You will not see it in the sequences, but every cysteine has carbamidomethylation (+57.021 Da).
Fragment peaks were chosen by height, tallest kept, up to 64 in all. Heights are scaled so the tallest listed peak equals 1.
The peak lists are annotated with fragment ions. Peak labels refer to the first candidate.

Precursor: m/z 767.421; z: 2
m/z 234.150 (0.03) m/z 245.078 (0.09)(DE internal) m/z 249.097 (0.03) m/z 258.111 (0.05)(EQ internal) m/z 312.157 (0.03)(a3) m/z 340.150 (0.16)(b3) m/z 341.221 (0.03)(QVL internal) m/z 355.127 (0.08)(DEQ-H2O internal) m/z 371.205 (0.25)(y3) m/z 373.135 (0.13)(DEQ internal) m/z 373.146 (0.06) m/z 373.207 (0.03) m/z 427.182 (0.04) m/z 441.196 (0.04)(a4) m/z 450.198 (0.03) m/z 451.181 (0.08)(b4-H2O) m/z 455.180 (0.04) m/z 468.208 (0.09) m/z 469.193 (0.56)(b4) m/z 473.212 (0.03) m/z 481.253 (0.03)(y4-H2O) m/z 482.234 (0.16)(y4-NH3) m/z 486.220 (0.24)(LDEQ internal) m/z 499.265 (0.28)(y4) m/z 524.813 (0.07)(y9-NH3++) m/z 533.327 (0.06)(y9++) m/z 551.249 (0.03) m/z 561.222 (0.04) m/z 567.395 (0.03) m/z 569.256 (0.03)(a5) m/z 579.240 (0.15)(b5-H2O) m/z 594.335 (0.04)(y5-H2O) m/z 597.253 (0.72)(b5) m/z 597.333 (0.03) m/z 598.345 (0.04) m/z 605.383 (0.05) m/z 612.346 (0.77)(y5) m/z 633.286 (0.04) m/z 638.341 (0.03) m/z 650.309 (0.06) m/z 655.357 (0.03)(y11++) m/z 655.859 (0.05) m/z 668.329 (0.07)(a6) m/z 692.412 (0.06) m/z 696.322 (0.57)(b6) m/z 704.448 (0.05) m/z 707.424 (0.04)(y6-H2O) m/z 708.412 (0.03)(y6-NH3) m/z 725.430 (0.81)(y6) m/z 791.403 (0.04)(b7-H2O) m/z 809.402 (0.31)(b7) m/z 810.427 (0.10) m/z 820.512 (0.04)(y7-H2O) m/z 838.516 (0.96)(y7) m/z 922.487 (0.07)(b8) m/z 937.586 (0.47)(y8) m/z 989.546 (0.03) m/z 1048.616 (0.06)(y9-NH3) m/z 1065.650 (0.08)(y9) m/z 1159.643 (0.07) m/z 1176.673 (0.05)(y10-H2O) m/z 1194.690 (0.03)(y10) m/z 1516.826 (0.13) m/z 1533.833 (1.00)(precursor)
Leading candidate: (-17.03)-QLDEQVLLLQHSK [99%]
Chemical formula: C68H112N18O22 | Backbone bonds with an ion: 9 of 12 | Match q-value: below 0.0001 | Protein match: PALM2-AKAP2 fusion protein (Pakap, O54931) | Protein positions: 30-42 | Measured neutral mass: 1532.827 Da | Order taken from the database: Q1-L2, H11-K13

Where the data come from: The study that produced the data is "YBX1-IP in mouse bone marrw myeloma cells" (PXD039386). The sample was prepared from Mus musculus. The sample: material: bone marrow myeloma cells; treatment: immunoprecipitation with anti-YBX1 antibody; extract: YBX1 immunoprecipitate, in-gel trypsin digest. Proteolysis: trypsin. The mass spectrometer used was Q Exactive HF, with CID as the fragmentation method.